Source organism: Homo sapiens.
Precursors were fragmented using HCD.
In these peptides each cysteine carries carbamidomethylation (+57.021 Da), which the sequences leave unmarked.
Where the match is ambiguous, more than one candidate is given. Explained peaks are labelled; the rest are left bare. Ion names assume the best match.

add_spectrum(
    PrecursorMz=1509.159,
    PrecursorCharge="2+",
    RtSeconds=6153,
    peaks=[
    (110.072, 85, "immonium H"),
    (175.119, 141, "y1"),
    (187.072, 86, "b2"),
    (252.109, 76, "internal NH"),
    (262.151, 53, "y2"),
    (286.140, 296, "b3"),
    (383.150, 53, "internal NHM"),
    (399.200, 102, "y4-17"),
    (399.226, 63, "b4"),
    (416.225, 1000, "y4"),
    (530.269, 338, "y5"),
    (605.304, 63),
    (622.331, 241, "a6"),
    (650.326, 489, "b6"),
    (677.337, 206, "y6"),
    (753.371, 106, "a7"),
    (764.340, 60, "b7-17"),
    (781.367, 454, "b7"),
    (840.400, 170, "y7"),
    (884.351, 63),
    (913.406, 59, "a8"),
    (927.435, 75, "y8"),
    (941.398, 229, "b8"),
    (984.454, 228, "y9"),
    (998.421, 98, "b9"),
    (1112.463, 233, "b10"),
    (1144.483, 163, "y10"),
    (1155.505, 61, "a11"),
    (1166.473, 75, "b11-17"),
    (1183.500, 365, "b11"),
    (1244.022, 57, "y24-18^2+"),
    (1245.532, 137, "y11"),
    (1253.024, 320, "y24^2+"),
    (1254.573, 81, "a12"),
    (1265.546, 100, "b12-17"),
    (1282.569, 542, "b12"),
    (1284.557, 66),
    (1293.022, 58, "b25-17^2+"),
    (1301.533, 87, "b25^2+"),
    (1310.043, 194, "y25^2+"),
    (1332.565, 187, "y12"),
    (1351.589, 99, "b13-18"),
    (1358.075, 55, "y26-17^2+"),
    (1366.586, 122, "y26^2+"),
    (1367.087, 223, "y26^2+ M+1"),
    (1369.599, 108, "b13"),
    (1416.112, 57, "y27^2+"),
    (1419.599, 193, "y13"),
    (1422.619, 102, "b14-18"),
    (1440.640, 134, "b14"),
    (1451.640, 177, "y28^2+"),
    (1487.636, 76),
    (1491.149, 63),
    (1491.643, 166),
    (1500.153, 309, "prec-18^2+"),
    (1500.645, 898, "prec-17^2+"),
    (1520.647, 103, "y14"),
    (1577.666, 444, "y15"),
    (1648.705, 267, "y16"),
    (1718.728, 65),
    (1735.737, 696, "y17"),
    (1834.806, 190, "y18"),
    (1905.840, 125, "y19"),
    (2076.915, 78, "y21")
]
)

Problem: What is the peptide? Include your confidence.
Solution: DAVINHMCGNAVSAGTSSTCGSYFNPGSR
Confidence in the match: confident, 99%

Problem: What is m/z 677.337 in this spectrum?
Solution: m/z 677.337: y6, the last 6 residues (FNPGSR), charge 1+.

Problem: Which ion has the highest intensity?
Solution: The peak at m/z 416.225 is the ion y4, which here means the last 4 residues (PGSR), charge 1+.